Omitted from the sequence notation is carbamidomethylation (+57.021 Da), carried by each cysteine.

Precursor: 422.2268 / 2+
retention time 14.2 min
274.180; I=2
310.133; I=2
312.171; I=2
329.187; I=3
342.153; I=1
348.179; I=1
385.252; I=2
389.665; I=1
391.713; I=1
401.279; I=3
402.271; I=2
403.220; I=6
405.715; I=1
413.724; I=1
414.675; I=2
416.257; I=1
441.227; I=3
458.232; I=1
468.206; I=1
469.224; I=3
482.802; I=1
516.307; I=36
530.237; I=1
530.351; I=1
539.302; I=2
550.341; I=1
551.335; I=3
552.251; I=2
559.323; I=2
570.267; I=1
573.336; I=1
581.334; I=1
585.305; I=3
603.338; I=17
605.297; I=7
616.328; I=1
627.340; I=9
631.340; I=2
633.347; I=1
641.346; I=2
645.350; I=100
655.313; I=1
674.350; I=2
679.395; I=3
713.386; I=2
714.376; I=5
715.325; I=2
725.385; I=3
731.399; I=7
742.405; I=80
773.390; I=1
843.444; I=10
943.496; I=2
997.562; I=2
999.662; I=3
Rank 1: TPELEVR - secure
Modifications: none | Chemical formula: C36H62N10O13 | Theoretical neutral mass: 842.4498 Da | Intensity explained: 72% | Backbone bonds with an ion: 5 of 6 | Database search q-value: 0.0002 | Protein match: FAD-binding PCMH-type domain-containing protein (PDIGIT_LOCUS2715, A0A9W4XFE0) | Protein positions: 421-427 | Species: Periconia digitata | Order taken from the database: V6-R7
Identified fragments: y2 (274.180), b3-H2O (310.133), y3 (403.220), b4 (441.227), int(PELE) (469.224), y4 (516.307), b5-H2O (552.251), b5 (570.267), y5-H2O (627.340), y5 (645.350), y6-NH3 (725.385), y6 (742.405), precursor (843.444)

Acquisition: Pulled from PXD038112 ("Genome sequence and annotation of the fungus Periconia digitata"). The sample derives from Periconia digitata. Conditions of this sample: strain: Y3 (CNCM I-4278); material: mycelium. Protease used: trypsin. Instrument for these spectra: timsTOF Pro.